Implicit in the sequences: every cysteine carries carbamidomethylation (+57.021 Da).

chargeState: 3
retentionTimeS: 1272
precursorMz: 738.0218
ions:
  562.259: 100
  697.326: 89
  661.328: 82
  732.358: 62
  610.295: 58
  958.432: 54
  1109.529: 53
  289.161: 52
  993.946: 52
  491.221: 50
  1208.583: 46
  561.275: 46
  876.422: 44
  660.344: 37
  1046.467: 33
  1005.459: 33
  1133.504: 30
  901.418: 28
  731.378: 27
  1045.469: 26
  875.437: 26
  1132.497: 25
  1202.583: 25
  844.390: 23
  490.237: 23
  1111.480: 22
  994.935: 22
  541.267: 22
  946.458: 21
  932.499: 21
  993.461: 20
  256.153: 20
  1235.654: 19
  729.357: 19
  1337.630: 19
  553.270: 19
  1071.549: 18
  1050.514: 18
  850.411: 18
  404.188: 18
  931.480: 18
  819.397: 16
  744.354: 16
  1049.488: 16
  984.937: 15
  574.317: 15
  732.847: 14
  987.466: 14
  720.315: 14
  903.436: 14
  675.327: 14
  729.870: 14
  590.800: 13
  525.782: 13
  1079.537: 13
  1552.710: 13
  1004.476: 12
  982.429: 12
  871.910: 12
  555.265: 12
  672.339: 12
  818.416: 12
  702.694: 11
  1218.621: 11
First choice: LIEDGRFDYVEGSAVASNGGR
Confidence: fairly high, 90%
Elemental formula: C94H146N28O34
Theoretical neutral mass: 2211.0556 Da
Explained intensity: 30%
Bond coverage: 11 of 20
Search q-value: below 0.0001
Species: Myxococcus xanthus
Assignments:
289.16  y3
490.24  y5
561.28  y6
660.34  y7
731.38  y8
818.42  y9
875.44  y10
1004.48  y11
993.46  y19²⁺
946.46  b8
1109.53  b9
555.27  b9²⁺
1208.58  b10
1337.63  b11
1552.71  b14
987.47  y11-NH3
984.94  y19-NH3²⁺
732.85  b13-NH3²⁺
732.36  precursor-NH3³⁺

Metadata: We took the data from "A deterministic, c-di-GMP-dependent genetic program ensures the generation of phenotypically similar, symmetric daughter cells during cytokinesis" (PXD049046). Sample source (organism): Myxococcus xanthus. The digest was prepared with trypsin. The measurements used Orbitrap Exploris 480 as the mass spectrometer and HCD for fragmentation.